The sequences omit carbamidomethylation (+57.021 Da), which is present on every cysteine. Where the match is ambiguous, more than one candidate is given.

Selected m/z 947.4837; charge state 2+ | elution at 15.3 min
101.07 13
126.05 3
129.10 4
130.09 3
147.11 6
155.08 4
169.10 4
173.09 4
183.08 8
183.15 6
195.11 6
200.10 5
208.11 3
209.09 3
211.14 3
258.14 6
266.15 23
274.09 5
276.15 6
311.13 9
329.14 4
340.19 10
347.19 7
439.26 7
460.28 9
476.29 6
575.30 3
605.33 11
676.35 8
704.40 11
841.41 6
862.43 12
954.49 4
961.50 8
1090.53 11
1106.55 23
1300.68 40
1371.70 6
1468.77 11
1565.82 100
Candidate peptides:
- EAQPPAPIEVWTDLAEK, confident, 99%
Molecular formula: C86H132N20O28; Mass error: +0.5 ppm; Explained intensity: 85%; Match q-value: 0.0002; Measured neutral mass: 1892.953 Da; Residues whose order the peaks leave open: E1-Q3, P7-I8
Fragment annotation: 1565.82 y14, 1300.68 y11, 266.15 internal-PPA, 101.07 imm Q, 862.43 y7, 1090.53 y9, 605.33 internal-PPAPIE, 1468.77 y13, 340.19 internal-PIE, 311.13 b3-H2O, 460.28 y4, 961.50 y8, 676.35 y6, 183.08 b2-H2O, 347.19 y3, 439.26 internal-PIEV, 183.15 internal-PI-CO, 147.11 y1, 258.14 y2-H2O, 1371.70 y12, 476.29 internal-PPAPI, 276.15 y2, 195.11 internal-PP, 200.10 internal-AQ, 129.10 y1-H2O, 169.10 internal-PA, 173.09 a2, 329.14 b3, 575.30 y5, 130.09 y1-NH3, 211.14 internal-PI

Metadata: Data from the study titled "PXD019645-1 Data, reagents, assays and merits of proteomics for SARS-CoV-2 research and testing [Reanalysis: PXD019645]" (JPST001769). Proteins were subjected to digestion with trypsin. Data acquired on Orbitrap Fusion Lumos.